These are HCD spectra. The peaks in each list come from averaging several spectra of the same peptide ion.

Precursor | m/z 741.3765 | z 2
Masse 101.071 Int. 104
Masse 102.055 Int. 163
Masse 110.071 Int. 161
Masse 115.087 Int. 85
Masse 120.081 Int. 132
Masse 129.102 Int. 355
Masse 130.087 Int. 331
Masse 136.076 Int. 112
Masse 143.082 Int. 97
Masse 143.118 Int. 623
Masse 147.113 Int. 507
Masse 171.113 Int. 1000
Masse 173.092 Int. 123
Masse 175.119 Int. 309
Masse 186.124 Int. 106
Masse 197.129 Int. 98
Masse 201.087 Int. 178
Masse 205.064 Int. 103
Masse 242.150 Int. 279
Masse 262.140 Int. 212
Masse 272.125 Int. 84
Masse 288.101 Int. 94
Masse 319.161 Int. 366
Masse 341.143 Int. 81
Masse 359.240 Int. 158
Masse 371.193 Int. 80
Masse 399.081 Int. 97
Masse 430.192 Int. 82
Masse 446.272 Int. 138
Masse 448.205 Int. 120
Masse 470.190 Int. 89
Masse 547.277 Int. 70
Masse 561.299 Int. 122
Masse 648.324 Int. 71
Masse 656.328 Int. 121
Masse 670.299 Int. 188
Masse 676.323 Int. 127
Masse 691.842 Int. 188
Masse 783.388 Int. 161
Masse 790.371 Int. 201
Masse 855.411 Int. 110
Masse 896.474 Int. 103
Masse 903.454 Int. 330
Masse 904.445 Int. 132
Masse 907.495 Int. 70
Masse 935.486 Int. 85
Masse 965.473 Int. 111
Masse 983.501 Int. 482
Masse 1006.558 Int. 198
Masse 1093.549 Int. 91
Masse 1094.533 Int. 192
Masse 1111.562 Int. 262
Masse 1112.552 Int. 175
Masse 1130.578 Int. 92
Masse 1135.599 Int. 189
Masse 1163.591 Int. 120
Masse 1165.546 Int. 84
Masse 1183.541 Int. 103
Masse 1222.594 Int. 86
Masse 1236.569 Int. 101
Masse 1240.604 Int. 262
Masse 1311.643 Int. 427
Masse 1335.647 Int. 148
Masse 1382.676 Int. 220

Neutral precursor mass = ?
The m/z less the proton mass (1.00728), all multiplied by 2, is 1480.738 Da.

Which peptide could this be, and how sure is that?
VAAEQSLITVEGDK plus a sodium ion in place of a proton (+21.982 Da), site not determined (almost certain, 99%)

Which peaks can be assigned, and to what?
Q immonium	101.071
E immonium	102.055
internal AA-28	115.087
y1-18	129.102
y1-17	130.087
internal AA	143.082
a2	143.118
y1	147.113
b2	171.113
internal AE-28	173.092
internal AE	201.087
b3	242.150
y2	262.140
internal AAE	272.125
y3	319.161
b4	371.193
y4	470.190
y10-18(2+)	547.277
y12(2+)	656.328
y6	670.299
y13(2+)	691.842
y7	783.388
y8	896.474
y9	983.501
y10-18	1093.549
y10-17	1094.533
y10	1111.562
y10 iso1	1112.552
a11	1135.599
b11	1163.591
y11-18	1222.594
y11	1240.604
y12	1311.643
b13	1335.647
y13	1382.676

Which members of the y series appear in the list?
y1, y2, y3, y4, y6, y7, y8, y9, y10, y11, y12 and y13.

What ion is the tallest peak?
m/z 171.113 is b2: the first 2 residues (VA), charge 1+.